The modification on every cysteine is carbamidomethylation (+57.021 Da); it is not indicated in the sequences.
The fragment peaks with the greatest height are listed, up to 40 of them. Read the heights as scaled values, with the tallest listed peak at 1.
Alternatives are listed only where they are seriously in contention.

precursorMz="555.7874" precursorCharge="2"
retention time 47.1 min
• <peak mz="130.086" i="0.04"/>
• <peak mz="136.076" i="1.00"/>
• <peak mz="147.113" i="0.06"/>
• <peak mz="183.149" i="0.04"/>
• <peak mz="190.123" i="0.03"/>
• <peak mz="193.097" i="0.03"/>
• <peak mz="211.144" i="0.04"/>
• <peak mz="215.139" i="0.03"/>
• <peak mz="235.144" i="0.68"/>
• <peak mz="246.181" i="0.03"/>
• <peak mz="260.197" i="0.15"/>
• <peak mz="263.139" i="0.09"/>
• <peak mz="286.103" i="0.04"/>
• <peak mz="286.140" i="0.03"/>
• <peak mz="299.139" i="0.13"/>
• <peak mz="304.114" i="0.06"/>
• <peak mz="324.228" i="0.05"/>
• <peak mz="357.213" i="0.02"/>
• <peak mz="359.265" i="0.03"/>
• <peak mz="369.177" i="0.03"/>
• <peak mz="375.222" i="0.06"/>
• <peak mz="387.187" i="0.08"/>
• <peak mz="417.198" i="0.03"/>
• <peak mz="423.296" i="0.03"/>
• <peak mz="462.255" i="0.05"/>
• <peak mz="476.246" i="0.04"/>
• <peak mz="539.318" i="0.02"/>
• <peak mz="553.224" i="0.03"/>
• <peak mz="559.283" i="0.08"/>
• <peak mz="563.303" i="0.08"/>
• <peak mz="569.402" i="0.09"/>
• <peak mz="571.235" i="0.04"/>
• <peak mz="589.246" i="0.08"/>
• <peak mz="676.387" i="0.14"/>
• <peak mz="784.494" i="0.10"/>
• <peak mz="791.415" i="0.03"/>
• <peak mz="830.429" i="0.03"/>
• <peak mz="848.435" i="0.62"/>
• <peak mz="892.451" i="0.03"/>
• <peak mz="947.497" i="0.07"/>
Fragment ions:
147.113: y1
260.197: y2
375.222: y3
462.255: y4
563.303: y5
676.387: y6
791.415: y7
848.435: y8
947.497: y9
263.139: b2
130.086: y1-NH3
357.213: y3-H2O
830.429: y8-H2O
235.144: a2
215.139: int(IT)
286.103: int(TSD-H2O)
286.140: int(GDI)
304.114: int(TSD)
387.187: int(GDIT)
417.198: int(DITS)
136.076: imm. Y
Leading candidate: YVGDITSDIK 0.99
Modifications: none; Molecular formula: C49H79N11O18; Monoisotopic mass: 1109.5605 Da; Precursor error: -0.2 ppm; Share of listed intensity explained: 78%; Backbone bonds with an ion: 9 of 9; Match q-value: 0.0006; Source protein: Nebulin (Neb, A0A571BF58); Precursor neutral mass: 1109.560 Da

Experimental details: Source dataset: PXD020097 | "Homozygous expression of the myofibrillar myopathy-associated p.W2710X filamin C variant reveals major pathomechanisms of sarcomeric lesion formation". Organism of origin: Mus musculus. Proteins were proteolysed with trypsin. Source instrument: Q Exactive.